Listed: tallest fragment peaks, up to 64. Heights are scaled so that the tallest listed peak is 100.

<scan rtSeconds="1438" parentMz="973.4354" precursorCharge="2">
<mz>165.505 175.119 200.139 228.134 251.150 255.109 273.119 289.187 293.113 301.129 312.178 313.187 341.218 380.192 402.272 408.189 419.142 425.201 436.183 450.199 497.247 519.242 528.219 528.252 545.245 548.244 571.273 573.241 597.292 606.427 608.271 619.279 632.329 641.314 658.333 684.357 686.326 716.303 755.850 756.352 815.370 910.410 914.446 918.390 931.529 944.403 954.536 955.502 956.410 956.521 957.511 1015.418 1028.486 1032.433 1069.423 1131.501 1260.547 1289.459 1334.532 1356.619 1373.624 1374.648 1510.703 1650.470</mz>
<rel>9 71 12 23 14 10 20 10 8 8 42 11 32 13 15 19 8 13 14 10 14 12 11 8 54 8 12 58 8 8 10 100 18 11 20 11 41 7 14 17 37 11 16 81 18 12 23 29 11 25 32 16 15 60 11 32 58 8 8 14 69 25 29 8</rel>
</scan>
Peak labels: y1+ +R (175.12), y5+ (548.24), y6+ +A (619.28), y9+ +PSD (918.39), y10+ +N (1032.43), y11+ +V (1131.50), y12+ +E (1260.55), y13+ +L (1373.62), y14+ +H (1510.70), y14++ (755.85), b3+ +ASN (273.12), b4+ +Y (436.18), b5+ +H (573.24), b6+ +L (686.33), b7+ +E (815.37), b8+ +V (914.45), b9+ +N (1028.49), y7-H2O+ (716.30), y10-NH3+ (1015.42), y13-NH3+ (1356.62), b3-H2O+ (255.11), a4+ (408.19), a5+ (545.25), a6+ (658.33), internal-HL (251.15), internal-YH (301.13), internal-HLE (380.19), y14++ M+1 (756.35)
Best candidate: ASNYHLEVNPSDAGNSDR, probability 99%
Modified residues: none; Chemical formula: C79H120N26O32; Taxon: Homo sapiens; Order not shown by the fragments: A1-N3, P10-D12, G14-D17

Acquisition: The analysed material came from Homo sapiens. Fragmentation method: HCD.